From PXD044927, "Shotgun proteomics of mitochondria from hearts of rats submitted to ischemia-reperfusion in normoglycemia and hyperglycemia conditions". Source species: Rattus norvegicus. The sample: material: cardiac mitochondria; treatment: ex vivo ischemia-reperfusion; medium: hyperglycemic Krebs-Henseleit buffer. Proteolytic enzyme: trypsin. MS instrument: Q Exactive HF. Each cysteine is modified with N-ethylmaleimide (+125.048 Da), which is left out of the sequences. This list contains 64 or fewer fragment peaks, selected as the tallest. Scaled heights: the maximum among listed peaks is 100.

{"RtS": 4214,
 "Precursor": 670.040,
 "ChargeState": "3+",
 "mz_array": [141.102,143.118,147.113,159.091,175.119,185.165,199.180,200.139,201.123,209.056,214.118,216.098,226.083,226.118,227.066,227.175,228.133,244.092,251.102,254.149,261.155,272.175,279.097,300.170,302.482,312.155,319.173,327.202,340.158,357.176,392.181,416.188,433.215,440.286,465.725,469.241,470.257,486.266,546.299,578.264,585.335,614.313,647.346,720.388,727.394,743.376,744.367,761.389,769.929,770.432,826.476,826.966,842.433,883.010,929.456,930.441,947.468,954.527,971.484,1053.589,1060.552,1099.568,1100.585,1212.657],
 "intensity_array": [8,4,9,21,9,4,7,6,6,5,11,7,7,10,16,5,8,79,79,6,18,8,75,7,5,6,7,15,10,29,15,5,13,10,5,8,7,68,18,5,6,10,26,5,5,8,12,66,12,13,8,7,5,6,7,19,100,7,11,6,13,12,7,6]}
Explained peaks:
* 147.113 = y1
* 261.155 = y2
* 486.266 = y4
* 585.335 = y5
* 842.433 = y7
* 971.484 = y8
* 1099.568 = y9
* 1212.657 = y10
* 720.388 = y12 2+
* 769.929 = y13 2+
* 826.476 = y14 2+
* 883.010 = y15 2+
* 244.092 = b2
* 357.176 = b3
* 470.257 = b4
* 469.241 = y4-NH3
* 226.083 = b2-H2O
* 227.066 = b2-NH3
* 216.098 = a2
* 327.202 = internal IVN
* 340.158 = internal PQN
* 440.286 = internal LIVN
* 770.432 = y13 2+ 13C
Possible identities:
1. DQLIVNLLKEEQVPQNK	firm, 99%
Intensity explained: 36%
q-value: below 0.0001
Observed mass: 2007.098 Da
Residues the ladder does not order: D1-Q2, N6-L7, E11-Q12, P14-Q15
Likely interfering peptide: DYIWNTLNSGR (2+, m/z 669.83): y1 175.119, b2 279.097, y3 319.173, b3 392.181, y4 433.215, y5 546.299, b4 578.264, y6 647.346, y7 761.389, y8 947.468, y9 1060.552